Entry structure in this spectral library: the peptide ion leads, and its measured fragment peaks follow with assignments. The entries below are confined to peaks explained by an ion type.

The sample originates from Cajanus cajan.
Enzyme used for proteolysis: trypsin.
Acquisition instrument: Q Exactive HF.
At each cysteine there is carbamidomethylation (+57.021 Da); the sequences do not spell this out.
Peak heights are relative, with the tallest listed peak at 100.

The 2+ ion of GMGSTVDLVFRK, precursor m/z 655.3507
130.086,6 (y(1)-NH3)
147.113,18 (y(1))
161.074,29 (a(2))
173.128,8 (int(TV-CO))
189.070,29 (b(2))
201.124,6 (int(TV))
228.098,16 (int(GST-H2O))
229.119,4 (int(DL))
246.091,15 (b(3))
246.108,4 (int(GST))
303.214,7 (y(2))
328.186,5 (int(VDL))
433.256,5 (y(3)-NH3)
450.282,22 (y(3))
549.349,27 (y(4))
662.434,69 (y(5))
760.441,5 (y(6)-NH3)
777.462,100 (y(6))
876.531,61 (y(7))
977.586,36 (y(8))
1064.608,16 (y(9))
1103.612,5 (y(10)-H2O)
1121.630,88 (y(10))
Estimated confidence: high, 99%

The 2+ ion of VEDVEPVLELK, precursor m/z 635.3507
130.086,10 (y(1)-NH3)
147.113,21 (y(1))
169.134,25 (int(PV-CO))
187.108,23 (int(DV-CO))
197.129,40 (int(PV))
201.123,80 (a(2))
213.159,6 (int(VL))
215.102,8 (int(DV))
215.139,18 (int(LE-CO))
225.123,25 (int(LE-H2O))
227.066,6 (int(ED-H2O))
229.118,66 (b(2))
243.134,36 (int(LE))
245.077,9 (int(ED))
260.197,24 (y(2))
310.212,20 (int(PVL))
326.134,6 (b(3)-H2O)
342.201,5 (int(VLE))
344.145,54 (b(3))
371.229,11 (y(3)-H2O)
389.239,6 (y(3))
439.254,33 (int(EPVL))
473.188,7 (int(EDVE))
502.323,35 (y(4))
552.338,7 (int(PVLEL))
698.445,100 (y(6))
809.476,22 (y(7)-H2O)
827.490,24 (y(7))
926.557,7 (y(8))
1041.579,50 (y(9))
Estimated confidence: high, 99%